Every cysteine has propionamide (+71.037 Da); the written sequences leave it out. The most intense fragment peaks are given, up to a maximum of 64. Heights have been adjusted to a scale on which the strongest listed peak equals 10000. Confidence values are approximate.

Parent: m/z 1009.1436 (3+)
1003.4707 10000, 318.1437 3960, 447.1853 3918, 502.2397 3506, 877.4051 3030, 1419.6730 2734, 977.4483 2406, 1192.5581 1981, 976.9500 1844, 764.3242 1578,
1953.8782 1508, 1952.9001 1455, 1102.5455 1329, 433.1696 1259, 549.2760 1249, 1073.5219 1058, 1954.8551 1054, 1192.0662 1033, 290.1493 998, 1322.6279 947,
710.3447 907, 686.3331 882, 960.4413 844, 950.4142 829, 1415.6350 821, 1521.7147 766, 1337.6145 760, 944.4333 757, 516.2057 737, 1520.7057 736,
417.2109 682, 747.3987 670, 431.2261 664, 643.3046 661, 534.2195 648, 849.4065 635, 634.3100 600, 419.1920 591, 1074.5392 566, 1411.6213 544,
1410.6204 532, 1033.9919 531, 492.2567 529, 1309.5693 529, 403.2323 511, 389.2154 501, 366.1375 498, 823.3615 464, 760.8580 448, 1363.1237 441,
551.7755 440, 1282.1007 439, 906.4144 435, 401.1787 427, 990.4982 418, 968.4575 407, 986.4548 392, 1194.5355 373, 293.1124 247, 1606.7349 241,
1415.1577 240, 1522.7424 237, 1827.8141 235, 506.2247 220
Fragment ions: 492.2567 = y(4), 549.2760 = y(5) +G, 686.3331 = y(6) +H, 849.4065 = y(7) +Y, 906.4144 = y(8) +G, 1003.4707 = y(9) +P, 502.2397 = y(9)²⁺, 1102.5455 = y(10) +V, 551.7755 = y(10)²⁺, 1322.6279 = y(12) +GY, 1419.6730 = y(13) +P, 710.3447 = y(13)²⁺, 1520.7057 = y(14) +T, 760.8580 = y(14)²⁺, 1952.9001 = y(18), 976.9500 = y(18)²⁺, 1192.0662 = y(22)²⁺, 1415.1577 = y(26)²⁺, 643.3046 = b(6), 960.4413 = b(9) +PGY, 1073.5219 = b(10) +I, 1606.7349 = b(15), 986.4548 = y(9)-NH3, 293.1124 = internal YE, 318.1437 = internal PGY, 417.2109 = internal VPGY, 419.1920 = internal TPGY, 431.2261 = internal PGYI, 433.1696 = internal PGYD, 447.1853 = internal PGYE, 534.2195 = internal PGYDT, 977.4483 = y(18)²⁺+i, 1192.5581 = y(22)²⁺+i, 1521.7147 = y(14)+i
Candidate peptides: {"PVPGYEPGYIPGYDTPGYVPGYHGPGYR": "very strong"}
Mods: none
Elemental formula: C144H193N33O40
Monoisotopic mass: 3024.4083 Da
Error: +0.2 ppm
Matched intensity: 70%
Bonds covered: 14 of 27
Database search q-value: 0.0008
Protein match: Contactin-associated protein 1 (CNTNAP1, P78357)
Protein positions: 1031-1058

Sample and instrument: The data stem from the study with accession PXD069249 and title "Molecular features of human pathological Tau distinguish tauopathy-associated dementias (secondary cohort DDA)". Taxon: Homo sapiens. Experimental condition: material: brain tissue, Brodmann area 39; extract: sarkosyl-insoluble fraction; clinical group: Pick's disease. Peptides were generated by digestion with trypsin. Fragmentation: HCD; instrument: Q Exactive HF.